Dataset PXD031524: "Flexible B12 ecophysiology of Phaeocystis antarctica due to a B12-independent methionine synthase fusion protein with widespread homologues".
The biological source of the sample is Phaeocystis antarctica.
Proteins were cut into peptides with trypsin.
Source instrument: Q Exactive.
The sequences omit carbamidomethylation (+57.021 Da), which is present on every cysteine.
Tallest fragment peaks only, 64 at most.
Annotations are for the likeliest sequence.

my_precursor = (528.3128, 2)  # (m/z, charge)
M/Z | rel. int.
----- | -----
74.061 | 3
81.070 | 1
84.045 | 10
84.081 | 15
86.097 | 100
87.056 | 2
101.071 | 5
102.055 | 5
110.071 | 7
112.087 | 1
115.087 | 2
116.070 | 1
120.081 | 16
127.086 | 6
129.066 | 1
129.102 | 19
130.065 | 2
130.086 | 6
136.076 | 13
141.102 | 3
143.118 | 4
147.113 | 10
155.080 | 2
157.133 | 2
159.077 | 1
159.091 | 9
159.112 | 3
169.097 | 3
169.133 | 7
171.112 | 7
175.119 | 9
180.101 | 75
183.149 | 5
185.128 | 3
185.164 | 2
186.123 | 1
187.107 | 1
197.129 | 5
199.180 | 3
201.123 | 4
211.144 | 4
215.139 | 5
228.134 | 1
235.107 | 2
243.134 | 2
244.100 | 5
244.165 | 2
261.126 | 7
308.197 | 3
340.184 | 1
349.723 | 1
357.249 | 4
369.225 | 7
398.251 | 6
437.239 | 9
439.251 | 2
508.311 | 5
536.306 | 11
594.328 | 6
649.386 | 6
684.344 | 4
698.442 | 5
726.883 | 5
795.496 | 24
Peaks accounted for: 84.045 (imm E-H2O), 84.081 (imm K-NH3), 86.097 (imm L/I), 102.055 (imm E), 129.102 (y1-H2O), 130.086 (y1-NH3), 147.113 (y1), 197.129 (b2-CH4SO), 261.126 (b2), 308.197 (int(PPI)), 340.184 (int(PIE)), 349.723 (y6++), 398.251 (y7++), 437.239 (int(PPIE)), 439.251 (int(PIEV)), 536.306 (int(PPIEV)), 649.386 (int(PPIEVI)), 698.442 (y6), 795.496 (y7)
Sequences that fit:
  LM(+15.99)PPIEVIK	85%
  other	15%
Molecular formula: C49H86N10O13S
Precursor mass error: +1.3 ppm
Bond coverage: 3 of 8
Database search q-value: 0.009
Source protein: Mg-protoporphyrin IX chelatase (PANT1444_LOCUS14427, A0A7S0EX97)
Location: 58-66